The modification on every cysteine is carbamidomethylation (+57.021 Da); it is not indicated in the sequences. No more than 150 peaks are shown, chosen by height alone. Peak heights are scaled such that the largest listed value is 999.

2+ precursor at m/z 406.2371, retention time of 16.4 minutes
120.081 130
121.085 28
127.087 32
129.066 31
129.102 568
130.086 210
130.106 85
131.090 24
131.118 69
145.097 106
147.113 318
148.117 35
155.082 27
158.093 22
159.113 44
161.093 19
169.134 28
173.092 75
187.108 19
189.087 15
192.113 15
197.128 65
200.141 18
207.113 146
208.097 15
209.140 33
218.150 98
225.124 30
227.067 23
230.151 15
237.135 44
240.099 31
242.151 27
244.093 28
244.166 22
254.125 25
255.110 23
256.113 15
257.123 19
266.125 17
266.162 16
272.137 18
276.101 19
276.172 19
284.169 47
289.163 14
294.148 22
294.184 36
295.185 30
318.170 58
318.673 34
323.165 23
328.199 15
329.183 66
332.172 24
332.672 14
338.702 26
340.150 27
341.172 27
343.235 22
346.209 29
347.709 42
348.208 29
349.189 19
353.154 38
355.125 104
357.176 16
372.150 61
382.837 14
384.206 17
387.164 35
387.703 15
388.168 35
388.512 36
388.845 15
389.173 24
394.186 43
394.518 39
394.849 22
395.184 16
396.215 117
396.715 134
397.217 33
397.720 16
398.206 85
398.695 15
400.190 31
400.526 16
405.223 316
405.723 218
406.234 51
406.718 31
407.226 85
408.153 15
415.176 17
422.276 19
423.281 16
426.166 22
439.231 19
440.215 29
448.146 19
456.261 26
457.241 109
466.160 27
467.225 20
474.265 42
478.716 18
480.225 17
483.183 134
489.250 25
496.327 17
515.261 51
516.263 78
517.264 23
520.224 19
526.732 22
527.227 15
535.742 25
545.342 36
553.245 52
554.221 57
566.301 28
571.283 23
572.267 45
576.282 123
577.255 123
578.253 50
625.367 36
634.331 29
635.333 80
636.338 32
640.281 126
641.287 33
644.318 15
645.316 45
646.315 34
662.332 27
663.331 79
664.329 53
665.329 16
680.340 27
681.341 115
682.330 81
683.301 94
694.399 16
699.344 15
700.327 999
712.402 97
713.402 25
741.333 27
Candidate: VSEVLHK, 85%
Modified residues: none | Elemental formula: C36H62N10O11 | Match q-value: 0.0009 | Protein: Serpin peptidase inhibitor, clade A (alpha-1 antiproteinase, antitrypsin), member 10b (serpina10b, A0A8C4EM21) | Protein's organism: Dicentrarchus labrax | Precursor neutral mass: 810.460 Da | Order not shown by the fragments: V4-L5
Peak identities: 129.102 -> y1-H2O+, 147.113 -> y1+, 130.086 -> y1-NH3+, 712.402 -> y6+, 130.106 -> y1-H2O+ 13C, 284.169 -> y2+, 159.113 -> a2+, 625.367 -> y5+, 148.117 -> y1+ 13C, 713.402 -> y6+ 13C, 131.090 -> y1-NH3+ 13C, 187.108 -> b2+, 496.327 -> y4+, 266.162 -> y2-H2O+, 694.399 -> y6-H2O+

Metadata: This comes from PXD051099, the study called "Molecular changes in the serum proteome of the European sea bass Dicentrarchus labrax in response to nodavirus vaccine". The sample comes from Dicentrarchus labrax. Sample details: material: blood serum. The peptides come from proteins digested with trypsin. Instrument of acquisition: Orbitrap Exploris 480.